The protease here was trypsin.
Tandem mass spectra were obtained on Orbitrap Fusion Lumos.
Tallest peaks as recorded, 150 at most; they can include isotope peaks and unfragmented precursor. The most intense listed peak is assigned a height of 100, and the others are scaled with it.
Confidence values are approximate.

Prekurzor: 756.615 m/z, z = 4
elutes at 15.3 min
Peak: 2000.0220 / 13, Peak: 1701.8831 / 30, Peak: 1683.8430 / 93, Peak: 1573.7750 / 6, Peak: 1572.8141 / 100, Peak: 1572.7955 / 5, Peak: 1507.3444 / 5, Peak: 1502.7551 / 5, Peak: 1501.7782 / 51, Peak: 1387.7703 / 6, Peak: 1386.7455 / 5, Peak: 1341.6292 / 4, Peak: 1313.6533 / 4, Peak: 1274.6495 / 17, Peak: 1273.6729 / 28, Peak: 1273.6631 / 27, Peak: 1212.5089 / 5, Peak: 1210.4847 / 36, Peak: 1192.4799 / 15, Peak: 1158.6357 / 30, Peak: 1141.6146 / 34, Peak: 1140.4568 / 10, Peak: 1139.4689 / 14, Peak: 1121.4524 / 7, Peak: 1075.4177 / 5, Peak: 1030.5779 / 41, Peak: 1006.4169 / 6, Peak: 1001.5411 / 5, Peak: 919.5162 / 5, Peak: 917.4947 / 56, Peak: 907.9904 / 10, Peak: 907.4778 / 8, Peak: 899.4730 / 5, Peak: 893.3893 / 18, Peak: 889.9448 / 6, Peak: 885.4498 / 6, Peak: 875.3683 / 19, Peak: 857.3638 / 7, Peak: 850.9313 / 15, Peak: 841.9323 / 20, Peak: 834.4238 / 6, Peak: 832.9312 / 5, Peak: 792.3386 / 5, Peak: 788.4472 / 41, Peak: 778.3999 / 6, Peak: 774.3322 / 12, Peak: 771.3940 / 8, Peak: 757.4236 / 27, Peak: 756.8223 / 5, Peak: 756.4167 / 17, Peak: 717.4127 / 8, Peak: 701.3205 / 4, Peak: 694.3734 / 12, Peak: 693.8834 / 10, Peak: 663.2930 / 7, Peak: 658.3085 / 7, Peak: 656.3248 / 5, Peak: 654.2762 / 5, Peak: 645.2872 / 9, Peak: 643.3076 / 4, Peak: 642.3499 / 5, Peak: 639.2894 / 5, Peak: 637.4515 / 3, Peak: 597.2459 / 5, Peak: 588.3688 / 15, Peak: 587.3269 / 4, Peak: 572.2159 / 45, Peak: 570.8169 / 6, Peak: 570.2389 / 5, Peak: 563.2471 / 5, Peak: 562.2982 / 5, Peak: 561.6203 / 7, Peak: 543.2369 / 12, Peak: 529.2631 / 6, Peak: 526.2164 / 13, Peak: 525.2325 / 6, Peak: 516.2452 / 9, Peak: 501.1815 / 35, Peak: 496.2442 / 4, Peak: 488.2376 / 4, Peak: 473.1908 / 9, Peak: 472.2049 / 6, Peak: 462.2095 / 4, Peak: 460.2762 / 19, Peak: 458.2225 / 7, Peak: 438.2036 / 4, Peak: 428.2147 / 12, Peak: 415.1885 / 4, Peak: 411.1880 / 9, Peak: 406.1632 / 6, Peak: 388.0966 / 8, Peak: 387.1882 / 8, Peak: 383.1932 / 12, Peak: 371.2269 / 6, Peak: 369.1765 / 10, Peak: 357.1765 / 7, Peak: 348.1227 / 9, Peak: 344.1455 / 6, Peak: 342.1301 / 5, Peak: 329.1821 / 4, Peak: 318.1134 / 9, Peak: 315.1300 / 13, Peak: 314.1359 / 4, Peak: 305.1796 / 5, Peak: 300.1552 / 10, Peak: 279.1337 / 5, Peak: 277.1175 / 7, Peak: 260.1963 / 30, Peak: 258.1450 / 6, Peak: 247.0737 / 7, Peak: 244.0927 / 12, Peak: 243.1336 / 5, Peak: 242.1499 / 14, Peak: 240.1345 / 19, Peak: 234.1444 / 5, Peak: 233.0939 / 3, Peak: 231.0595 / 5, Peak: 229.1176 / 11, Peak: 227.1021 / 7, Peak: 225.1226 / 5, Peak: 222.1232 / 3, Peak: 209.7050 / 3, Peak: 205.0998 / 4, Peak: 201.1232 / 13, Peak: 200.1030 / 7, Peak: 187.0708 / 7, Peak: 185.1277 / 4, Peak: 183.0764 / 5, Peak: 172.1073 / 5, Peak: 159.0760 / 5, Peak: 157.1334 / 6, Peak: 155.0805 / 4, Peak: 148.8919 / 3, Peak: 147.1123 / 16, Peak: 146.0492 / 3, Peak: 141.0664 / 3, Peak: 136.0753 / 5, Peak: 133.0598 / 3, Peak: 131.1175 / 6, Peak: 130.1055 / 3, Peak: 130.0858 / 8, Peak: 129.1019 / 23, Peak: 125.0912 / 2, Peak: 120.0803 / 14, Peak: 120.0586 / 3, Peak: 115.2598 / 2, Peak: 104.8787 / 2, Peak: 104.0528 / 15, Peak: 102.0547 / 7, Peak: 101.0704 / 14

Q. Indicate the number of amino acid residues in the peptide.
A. Its length is 26 residues.

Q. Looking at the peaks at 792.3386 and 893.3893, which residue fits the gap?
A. Gap: 101.0507 | Match: threonine (T) | Residue mass: 101.0477

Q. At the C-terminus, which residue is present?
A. Lysine, written K.

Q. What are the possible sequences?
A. {"EKEFEETMDALQADIDQLEAEKAELK": "secure"}

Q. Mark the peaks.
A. y14 at 1572.8141; y15-NH3 at 1683.8430; y8 at 917.4947; y13 at 1501.7782; y9 at 1030.5779; y7 at 788.4472; b10 at 1210.4847; y10-NH3 at 1141.6146; y2 at 260.1963; y10 at 1158.6357; y11 at 1273.6631; y1-H2O at 129.1019; y15-H2O 2+ at 841.9323; b7-H2O at 875.3683; b2-H2O at 240.1345; y4 at 460.2762; b7 at 893.3893; y1 at 147.1123; y15 2+ at 850.9313; y5 at 588.3688; imm M at 104.0528; b10-H2O at 1192.4799; int(LQ) at 242.1499; b9 at 1139.4689; imm F at 120.0803; imm Q at 101.0704; int(QAD) at 315.1300; int(DI-CO) at 201.1232; y18 at 2000.0220; int(DQ) at 244.0927; b6-H2O at 774.3322; int(DALQ) at 428.2147; int(DI) at 229.1176; b3-H2O at 369.1765; int(DAL) at 300.1552; y12 2+ at 693.8834; b5-H2O at 645.2872; b4-H2O at 516.2452; int(TMD) at 348.1227; int(MDA) at 318.1134; b3 at 387.1882; y1-NH3 at 130.0858; y16 2+ at 907.4778; y6 at 717.4127; int(QA) at 200.1030; b9-H2O at 1121.4524; b5 at 663.2930; a1 at 102.0547; int(EF) at 277.1175; int(IDQ) at 357.1765; int(EAEK) at 458.2225; int(DA) at 187.0708; int(MD) at 247.0737; y14-NH3 2+ at 778.3999; b2 at 258.1450; int(DID) at 344.1455; y3-H2O at 371.2269; y10-H2O 2+ at 570.8169; int(AL-CO) at 157.1334; int(DIDQ) at 472.2049; int(EFE) at 406.1632; b8-H2O at 1006.4169; y8-H2O at 899.4730; b6 at 792.3386; int(QA-CO) at 172.1073; b9 2+ at 570.2389; y12 at 1386.7455; int(DA-CO) at 159.0760; int(LE-H2O) at 225.1226; int(LE) at 243.1336; b10-NH3 2+ at 597.2459; int(AL) at 185.1277; int(TM-CO) at 205.0998; int(AEK) at 329.1821; int(TM) at 233.0939; y1-H2O iso1 at 130.1055

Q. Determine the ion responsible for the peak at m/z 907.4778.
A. m/z 907.4778: y16 2+, the last 16 residues (LQADIDQLEAEKAELK), charge 2+.

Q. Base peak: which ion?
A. The ion observed at m/z 1572.8141 is y14. It represents the last 14 residues (ADIDQLEAEKAELK), charge 1+.